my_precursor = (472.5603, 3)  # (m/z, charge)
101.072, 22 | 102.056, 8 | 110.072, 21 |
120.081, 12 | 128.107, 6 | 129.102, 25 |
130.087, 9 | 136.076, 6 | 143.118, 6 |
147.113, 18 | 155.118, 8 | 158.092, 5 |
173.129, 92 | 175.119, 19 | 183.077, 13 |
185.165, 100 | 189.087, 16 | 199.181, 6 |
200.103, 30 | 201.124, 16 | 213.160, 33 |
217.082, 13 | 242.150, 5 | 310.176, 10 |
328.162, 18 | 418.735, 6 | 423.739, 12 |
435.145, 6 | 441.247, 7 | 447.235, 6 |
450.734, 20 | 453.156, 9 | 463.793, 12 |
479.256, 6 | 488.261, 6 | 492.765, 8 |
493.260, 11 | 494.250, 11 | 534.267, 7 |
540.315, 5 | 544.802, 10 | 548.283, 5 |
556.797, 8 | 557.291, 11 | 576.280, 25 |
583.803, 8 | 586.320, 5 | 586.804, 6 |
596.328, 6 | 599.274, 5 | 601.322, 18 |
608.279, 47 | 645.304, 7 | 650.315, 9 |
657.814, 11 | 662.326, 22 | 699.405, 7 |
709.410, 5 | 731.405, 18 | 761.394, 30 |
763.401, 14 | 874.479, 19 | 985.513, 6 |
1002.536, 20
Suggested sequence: TVC[Nethylmaleimide]SHIENM[Oxidation]IK
Posterior probability: 0.99
PTMs: N-ethylmaleimide on C3 and oxidation on M9 | Formula: C59H98N16O20S2 | Monoisotopic mass: 1414.6585 Da | Precursor error: +0.4 ppm | Share of listed intensity explained: 38% | Cleavages seen: 7 of 10 | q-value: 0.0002 | Source protein: Large ribosomal subunit protein uL6 (RpL9, P50882) | Taxon: Drosophila melanogaster | Neutral mass: 1414.659 Da | Residues the ladder does not order: E7-I10
Matched peaks:
102.056,imm E
110.072,imm H
129.102,y1-18
130.087,y1-17
147.113,y1
173.129,a2
201.124,b2
418.735,y7-64^2
435.145,int(C[Nethylmaleimide]SH-18)
450.734,y7^2
453.156,int(C[Nethylmaleimide]SH)
494.250,y8^2
576.280,y9-64^2
586.320,y5-64
599.274,y9-18^2
608.279,y9^2
650.315,y5
657.814,y10^2
699.405,y6-64
763.401,y6
Another precursor seems to contribute: VIAQQLVQSHYK/3 at m/z 471.93, with b2 213.160, y2 310.176, y3 447.235, y4 534.267, b5 540.315, y5 662.326, y6 761.394, y7 874.479, y8 1002.536

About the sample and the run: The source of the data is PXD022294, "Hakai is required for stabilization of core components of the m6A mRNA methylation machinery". This one is from Drosophila melanogaster. Recorded for this sample: strain: S2R+; material: cells; genotype: control knockdown (lacZ dsRNA). Enzymatic digestion was performed using trypsin. Measured on Q Exactive Plus (HCD).